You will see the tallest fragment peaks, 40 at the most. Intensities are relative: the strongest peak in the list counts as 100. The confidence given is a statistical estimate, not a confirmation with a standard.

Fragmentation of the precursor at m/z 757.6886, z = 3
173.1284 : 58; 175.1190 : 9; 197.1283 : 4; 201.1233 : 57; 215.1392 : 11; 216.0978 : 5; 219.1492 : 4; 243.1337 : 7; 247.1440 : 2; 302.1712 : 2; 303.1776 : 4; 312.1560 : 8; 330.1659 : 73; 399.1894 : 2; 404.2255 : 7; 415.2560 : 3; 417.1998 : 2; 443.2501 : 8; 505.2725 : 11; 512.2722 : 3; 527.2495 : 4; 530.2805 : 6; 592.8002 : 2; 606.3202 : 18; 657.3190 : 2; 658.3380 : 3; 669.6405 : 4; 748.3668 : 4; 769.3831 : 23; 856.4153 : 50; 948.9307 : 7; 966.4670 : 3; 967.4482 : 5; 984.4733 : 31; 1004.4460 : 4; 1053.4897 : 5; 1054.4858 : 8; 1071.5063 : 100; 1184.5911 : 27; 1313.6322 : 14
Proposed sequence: VFQGTDEQLNDLYH(cam)NHQR (unlikely, 20%); alternatively VFQGTDEQLNDLYHNH(cam)QR (unlikely, 20%)
Too few site-determining ions to place the modification firmly.
Labelled peaks (best match):
| m/z | ion |
|---|---|
| 175.1190 | y1 |
| 948.9307 | y15²⁺ |
| 303.1776 | y2 |
| 1004.4460 | y16-NH3²⁺ |
| 219.1492 | a2 |
| 748.3668 | y5 |
| 247.1440 | b2 |

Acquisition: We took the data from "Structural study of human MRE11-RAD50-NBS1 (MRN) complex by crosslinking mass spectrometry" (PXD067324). This sample is of Homo sapiens origin. Crosslinking mass spectrometry of purified recombinant human MRE11-RAD50-NBS1 (MRN) complex bound to DNA in the presence of ATM, to support cryo-EM structural models of DNA end sensing. One crosslinked gel sample was injected twice with two stepped collision energy settings. Experimental condition: material: purified recombinant MRN complex with ATM and DNA; strain: Expi293F (expression host); treatment: BS3 crosslinking with 80 bp dsDNA, ATP and ATM; extract: in-gel trypsin digest. The proteins had been digested by trypsin. The instrument in this experiment was Orbitrap Exploris 480. Processing: isotope clusters collapsed and converted to charge 1; other peaks left as measured.